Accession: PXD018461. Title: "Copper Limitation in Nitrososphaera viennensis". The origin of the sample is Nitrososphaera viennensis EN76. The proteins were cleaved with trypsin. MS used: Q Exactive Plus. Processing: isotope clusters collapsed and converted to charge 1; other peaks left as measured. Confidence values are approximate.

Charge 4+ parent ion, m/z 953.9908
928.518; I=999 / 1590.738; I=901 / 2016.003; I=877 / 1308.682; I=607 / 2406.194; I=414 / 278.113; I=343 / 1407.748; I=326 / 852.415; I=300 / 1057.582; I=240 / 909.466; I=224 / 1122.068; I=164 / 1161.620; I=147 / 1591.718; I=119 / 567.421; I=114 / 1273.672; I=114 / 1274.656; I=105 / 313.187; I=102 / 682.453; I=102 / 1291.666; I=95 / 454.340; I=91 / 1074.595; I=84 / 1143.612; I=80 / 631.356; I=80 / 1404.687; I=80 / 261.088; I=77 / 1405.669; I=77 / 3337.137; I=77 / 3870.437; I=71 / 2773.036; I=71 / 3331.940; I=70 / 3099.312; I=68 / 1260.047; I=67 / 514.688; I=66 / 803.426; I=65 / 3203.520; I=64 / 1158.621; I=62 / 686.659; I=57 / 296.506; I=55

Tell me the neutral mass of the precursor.
3811.934 Da. Working: subtract the proton mass 1.00728 from the m/z, then multiply by 4.

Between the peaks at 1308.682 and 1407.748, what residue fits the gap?
Gap 99.066: valine (V), residue mass 99.068.

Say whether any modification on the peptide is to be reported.
No modification to report.

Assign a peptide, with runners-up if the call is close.
1. KILVIDNYDSFVYNIAQLLGEMDTEPTVVRNDK 99%

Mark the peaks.
ion	m/z
y5	631.356
y8	928.518
y10	1158.621
y12	1404.687
y14	1590.738
y15++	852.415
y18	2016.003
y20++	1122.068
y21	2406.194
b4	454.340
b5	567.421
b6	682.453
b10	1161.620
b11	1308.682
b12	1407.748
b10-H2O	1143.612
b11-NH3	1291.666
internal EM	261.088
internal NY	278.113
internal IAQ	313.187

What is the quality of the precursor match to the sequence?
The expected m/z is 953.9908, making the error 0.0 ppm.

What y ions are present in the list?
y5, y8, y10, y12, y14, y15, y18, y20 and y21.

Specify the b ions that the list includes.
b4, b5, b6, b10, b11 and b12.